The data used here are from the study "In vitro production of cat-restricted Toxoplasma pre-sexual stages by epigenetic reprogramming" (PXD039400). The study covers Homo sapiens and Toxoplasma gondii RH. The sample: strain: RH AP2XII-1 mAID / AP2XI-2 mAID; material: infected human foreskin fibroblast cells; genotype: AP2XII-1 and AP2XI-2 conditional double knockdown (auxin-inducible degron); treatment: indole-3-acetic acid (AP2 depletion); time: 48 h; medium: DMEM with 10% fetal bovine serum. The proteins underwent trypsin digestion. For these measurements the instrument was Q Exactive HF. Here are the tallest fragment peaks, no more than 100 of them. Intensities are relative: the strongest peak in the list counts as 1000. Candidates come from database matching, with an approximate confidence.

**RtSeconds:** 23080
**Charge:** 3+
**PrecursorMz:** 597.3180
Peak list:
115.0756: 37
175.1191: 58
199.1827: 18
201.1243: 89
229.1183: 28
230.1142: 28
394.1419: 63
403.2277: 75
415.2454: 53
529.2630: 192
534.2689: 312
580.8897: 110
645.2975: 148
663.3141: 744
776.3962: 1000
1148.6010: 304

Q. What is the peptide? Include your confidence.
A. DLTQALSATLLEMLDR
Confidence: 99%

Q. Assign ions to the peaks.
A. 175.1191 [y1 +R], 403.2277 [y3 +LD], 534.2689 [y4 +M], 663.3141 [y5 +E], 776.3962 [y6 +L], 1148.6010 [y10], 229.1183 [b2 +DL], 529.2630 [b5 +TQA], 645.2975 [y5-H2O], 201.1243 [a2], 230.1142 [internal-TQ]

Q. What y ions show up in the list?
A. y1, y3, y4, y5, y6 and y10.

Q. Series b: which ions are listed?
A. b2 and b5.

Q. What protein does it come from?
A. Importin-beta N-terminal domain-containing protein (BN1205_063990, V4ZJA7, Toxoplasma gondii), residues 632 to 647.

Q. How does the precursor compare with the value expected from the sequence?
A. The calculated m/z equals 597.3170; accordingly, the error equals +1.7 ppm.